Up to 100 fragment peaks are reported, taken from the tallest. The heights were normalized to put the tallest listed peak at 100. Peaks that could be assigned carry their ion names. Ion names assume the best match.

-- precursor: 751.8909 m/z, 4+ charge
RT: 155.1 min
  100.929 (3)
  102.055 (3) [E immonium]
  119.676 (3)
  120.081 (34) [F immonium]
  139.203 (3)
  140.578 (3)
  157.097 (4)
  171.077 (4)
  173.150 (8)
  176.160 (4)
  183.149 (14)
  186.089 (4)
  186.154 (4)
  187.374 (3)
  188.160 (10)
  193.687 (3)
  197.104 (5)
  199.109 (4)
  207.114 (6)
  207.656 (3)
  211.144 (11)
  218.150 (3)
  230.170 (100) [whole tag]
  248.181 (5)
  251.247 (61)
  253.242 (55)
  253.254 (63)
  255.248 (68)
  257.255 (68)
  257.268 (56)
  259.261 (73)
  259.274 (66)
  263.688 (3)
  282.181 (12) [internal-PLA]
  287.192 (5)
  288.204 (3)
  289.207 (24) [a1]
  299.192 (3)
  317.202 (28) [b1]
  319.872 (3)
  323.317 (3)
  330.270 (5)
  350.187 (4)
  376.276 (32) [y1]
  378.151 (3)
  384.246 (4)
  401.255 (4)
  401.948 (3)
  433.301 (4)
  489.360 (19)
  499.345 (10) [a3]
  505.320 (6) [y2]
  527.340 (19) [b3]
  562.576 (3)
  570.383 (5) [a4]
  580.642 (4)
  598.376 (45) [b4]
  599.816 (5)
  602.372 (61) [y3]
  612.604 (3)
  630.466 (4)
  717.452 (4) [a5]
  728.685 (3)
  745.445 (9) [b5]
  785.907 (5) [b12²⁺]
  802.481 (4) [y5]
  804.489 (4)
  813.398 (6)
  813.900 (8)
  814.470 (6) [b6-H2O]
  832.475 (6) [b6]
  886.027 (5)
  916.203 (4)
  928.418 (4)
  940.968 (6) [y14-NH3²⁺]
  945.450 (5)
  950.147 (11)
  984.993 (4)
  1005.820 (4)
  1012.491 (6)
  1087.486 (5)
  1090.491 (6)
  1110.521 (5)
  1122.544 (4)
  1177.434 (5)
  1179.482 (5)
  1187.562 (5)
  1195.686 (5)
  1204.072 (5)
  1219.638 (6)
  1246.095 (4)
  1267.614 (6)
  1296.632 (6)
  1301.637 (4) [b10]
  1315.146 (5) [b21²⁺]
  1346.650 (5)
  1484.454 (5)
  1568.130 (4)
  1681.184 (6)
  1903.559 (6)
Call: (tmt)-SPLAFSFQDGRIEELC(cam)TSIPEK(tmt) + a sodium ion in place of a proton (+21.982 Da) (site open) [90%]
Precursor neutral mass: 3003.534 Da

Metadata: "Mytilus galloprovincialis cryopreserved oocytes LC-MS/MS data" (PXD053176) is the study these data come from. Organism: Mytilus galloprovincialis. Experimental condition: material: oocytes; multiplexed conditions: seawater control, DMSO 1.5 M, ethylene glycol 1.5 M, each cryoprotectant with flash freezing or monitored slow freezing; fraction: 5. The proteins had been digested by trypsin. Measurements were performed with LTQ Orbitrap Elite as the instrument.